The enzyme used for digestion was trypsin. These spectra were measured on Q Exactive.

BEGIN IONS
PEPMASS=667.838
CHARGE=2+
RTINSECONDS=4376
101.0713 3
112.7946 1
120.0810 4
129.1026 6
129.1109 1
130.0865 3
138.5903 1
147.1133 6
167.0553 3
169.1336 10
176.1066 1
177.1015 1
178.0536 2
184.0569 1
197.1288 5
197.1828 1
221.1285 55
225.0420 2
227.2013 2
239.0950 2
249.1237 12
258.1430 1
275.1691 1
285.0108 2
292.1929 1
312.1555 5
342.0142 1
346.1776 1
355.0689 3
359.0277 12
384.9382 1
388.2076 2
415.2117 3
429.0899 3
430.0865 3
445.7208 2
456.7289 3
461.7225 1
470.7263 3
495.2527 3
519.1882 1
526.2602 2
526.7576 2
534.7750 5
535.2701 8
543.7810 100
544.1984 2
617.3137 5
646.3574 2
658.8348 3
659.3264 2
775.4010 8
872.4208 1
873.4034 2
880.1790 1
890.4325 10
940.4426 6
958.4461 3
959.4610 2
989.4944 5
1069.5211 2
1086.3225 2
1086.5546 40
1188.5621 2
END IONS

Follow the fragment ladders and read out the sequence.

Precursor (2+) at m/z 667.838: neutral mass 1333.661 Da.

Here is the y series, read from the C-terminus and starting from water plus a proton (19.018):
y1 147.1133: +128.0955 = K
y2 275.1691: +128.0558 = Q
y(n) 646.3574: +371.1883 = residues left unassigned
y(n) 775.4010: +129.0436 = E
y(n) 890.4325: +115.0315 = D
y(n) 989.4944: +99.0619 = V
y(n) 1086.5546: +97.0602 = P
Last y ion to whole peptide (MH+): 248.11 = a gap consistent with F + T

The b ions, taken from the N-terminus, build up from a proton (1.007):
b2 249.1237: +248.1164 = a gap consistent with F + T
b3 346.1776: +97.0539 = P
b(n) 959.4610: +613.2834 = residues left unassigned
b(n) 1188.5621: +229.1011 = a gap consistent with Q + T
How far from the last b ion to MH+ minus water? 128.10 = K

Across the two ladders, b 959.4610 to the complement of y 646.3574: 270.14 = a gap consistent with N + R
Across the two ladders, b 959.4610 to the complement of y 275.1691: 101.05 = T

What the steps support is [248.1164 Da]PVDE[270.14 Da]TQK; they leave the rest open.

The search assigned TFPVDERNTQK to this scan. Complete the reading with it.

248.1164 = TF (calculated 248.116)
270.14 = RN (calculated 270.144)
The peptide's calculated mass is 1333.663 Da.

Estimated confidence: 99%
Interpreted peaks: 543.7810: y(9)²⁺, 221.1285: a(2), 1086.5546: y(9), 249.1237: b(2), 890.4325: y(7), 169.1336: int(PV-CO), 775.4010: y(6), 535.2701: y(9)-NH3²⁺, 129.1026: y(1)-H2O, 147.1133: y(1), 312.1555: int(PVD), 197.1288: int(PV), 534.7750: y(9)-H2O²⁺, 989.4944: y(8), 617.3137: y(10)²⁺, 120.0810: imm F, 130.0865: y(1)-NH3, 101.0713: imm Q, 495.2527: y(8)²⁺, 658.8348: precursor-H2O²⁺, 1069.5211: y(9)-NH3, 659.3264: precursor-NH3²⁺, 1188.5621: b(10), 445.7208: y(7)²⁺, 873.4034: y(7)-NH3, 388.2076: y(6)²⁺, 646.3574: y(5), 959.4610: b(8), 346.1776: b(3), 872.4208: y(7)-H2O, 258.1430: y(2)-NH3, 275.1691: y(2)